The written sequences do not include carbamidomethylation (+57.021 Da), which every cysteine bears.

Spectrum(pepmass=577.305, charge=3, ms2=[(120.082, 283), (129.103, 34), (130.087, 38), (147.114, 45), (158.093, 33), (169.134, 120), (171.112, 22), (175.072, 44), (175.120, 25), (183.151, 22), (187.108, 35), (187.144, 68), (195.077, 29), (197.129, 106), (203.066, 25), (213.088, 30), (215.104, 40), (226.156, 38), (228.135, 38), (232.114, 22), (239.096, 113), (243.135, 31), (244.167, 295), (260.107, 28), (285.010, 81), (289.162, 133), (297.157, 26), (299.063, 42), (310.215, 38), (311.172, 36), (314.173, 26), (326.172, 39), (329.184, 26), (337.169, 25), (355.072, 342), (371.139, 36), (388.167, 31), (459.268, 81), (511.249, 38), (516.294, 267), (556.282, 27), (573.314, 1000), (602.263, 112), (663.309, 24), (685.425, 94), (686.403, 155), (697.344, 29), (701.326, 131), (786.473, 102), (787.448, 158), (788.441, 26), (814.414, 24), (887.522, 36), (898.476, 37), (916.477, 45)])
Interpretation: VDVQCVLETLGGGLGGR
How sure: almost certain
Next best: none
Formula: C72H124N22O25S; Monoisotopic mass: 1728.8829 Da; Matched intensity: 52%; Bonds covered: 12 of 16; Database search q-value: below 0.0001; Measured neutral mass: 1728.893 Da
Assignments: y1-NH3 158.093, internal-LG 171.112, y1 175.120, a2 187.108, b2 215.104, internal-VQ 228.135, internal-CV-CO 232.114, internal-LE 243.135, internal-CV 260.107, y3 289.162, b3 314.173, internal-TLGG 329.184, internal-VQC 388.167, y5 459.268, y6 516.294, y7-NH3 556.282, y7 573.314, b5 602.263, y8 686.403, b6 701.326, y9 787.448, b7 814.414, y10-H2O 898.476, y10 916.477

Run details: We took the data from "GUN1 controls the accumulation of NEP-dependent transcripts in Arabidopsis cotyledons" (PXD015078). The origin of the sample is Arabidopsis thaliana. Sample conditions: strain: Col-0; genotype: wild type; material: seedlings (cotyledons); treatment: lincomycin; time: 6 days after sowing; extract: soluble protein fraction. The protein sample was treated with trypsin for digestion. Acquisition instrument: Q Exactive.